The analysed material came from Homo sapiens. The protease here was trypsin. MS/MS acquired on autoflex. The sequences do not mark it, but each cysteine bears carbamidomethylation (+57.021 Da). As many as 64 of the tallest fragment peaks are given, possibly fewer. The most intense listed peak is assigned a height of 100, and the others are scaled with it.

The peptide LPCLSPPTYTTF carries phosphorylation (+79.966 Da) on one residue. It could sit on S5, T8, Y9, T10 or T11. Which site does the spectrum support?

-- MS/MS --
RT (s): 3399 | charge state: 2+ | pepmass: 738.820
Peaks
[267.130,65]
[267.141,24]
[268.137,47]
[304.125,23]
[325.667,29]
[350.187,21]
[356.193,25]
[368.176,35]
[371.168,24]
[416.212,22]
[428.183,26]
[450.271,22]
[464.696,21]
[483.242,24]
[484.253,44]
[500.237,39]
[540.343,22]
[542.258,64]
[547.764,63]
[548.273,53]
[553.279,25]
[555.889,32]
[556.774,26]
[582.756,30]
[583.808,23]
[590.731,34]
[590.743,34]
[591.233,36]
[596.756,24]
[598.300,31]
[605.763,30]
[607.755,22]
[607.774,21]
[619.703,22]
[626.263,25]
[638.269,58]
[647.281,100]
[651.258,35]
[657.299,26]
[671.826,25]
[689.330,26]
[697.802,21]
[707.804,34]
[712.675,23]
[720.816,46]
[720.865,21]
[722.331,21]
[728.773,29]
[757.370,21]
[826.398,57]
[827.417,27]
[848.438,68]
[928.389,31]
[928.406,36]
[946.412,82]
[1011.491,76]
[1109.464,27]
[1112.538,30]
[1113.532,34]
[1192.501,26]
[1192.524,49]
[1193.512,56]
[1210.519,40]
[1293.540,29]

The modification is on S5: LPCLS[Phospho]PPTYTTF. Fits S5, not T8: b5 at 651.258 and y7 at 826.398. For b5 at 651.258, y7 at 826.398 and b8 at 946.412, S5 gives a match and placement on Y9 gives none. Checked against y3 at 368.176, y7 at 826.398 and b8 at 946.412: S5 fits, no fit for T10.

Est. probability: 98%
Fragment matches:
267.130	y2
368.176	y3
371.168	b3
484.253	b4
553.279	b5-H3PO4
651.258	b5
826.398	y7
848.438	b8-H3PO4
928.406	b8-H2O
946.412	b8
1011.491	b9-H3PO4
1109.464	b9
1112.538	b10-H3PO4
1192.501	b10-H2O
1210.519	b10
1293.540	b11-H2O